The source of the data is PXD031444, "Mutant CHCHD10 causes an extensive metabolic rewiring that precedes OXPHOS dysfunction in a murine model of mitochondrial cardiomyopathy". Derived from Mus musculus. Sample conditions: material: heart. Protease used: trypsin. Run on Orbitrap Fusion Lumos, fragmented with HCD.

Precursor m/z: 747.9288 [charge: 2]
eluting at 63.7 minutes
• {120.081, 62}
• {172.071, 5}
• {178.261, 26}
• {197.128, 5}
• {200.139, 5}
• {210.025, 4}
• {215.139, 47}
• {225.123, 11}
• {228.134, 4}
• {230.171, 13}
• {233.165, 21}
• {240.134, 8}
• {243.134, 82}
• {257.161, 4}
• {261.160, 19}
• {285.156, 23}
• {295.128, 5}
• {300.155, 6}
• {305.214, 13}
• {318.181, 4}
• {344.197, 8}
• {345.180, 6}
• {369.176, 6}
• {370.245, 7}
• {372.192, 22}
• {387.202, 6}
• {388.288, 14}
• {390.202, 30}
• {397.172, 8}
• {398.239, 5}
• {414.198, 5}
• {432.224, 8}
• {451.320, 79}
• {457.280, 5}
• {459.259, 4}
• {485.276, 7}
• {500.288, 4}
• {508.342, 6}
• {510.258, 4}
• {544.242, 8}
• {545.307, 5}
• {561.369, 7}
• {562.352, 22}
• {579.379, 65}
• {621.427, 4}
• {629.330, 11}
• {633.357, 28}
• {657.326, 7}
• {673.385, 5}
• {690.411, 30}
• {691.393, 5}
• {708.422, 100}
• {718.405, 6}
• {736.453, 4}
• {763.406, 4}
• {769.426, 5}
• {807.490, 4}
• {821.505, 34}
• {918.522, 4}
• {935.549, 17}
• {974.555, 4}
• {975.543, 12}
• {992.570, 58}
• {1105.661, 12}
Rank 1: ELFLGNIEQK(tmtpro) (prob. 99%)
Modifications: a TMTpro tag on K10
Chemical formula: C62[13C]7H112N14[15N]2O20
Theoretical neutral mass: 1493.8414 Da
Explained intensity: 78%
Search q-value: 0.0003
Measured neutral mass: 1493.843 Da
Ion assignments: 708.422 y3 | 243.134 b2 | 451.320 y1 | 579.379 y2 | 120.081 Imm-F | 992.570 y6 | 215.139 a2 | 821.505 y4 | 390.202 b3 | 690.411 y3-18 | 285.156 internal LGN | 562.352 y2-17 | 372.192 b3-18 | 233.165 internal LF-28 | 261.160 internal LF | 935.549 y5 | 305.214 intact tag | 975.543 y6-17 | 1105.661 y7 | 225.123 b2-18 | 432.224 internal FLGN | 657.326 b6-17 | 485.276 b4-18 | 561.369 y2-18 | 172.071 internal GN | 414.198 internal GNIE | 200.139 internal NI-28 | 769.426 b7-18 | 691.393 y3-17 | 398.239 internal LGNI | 228.134 internal NI | 318.181 internal FLG | 918.522 y5-17 | 974.555 y6-18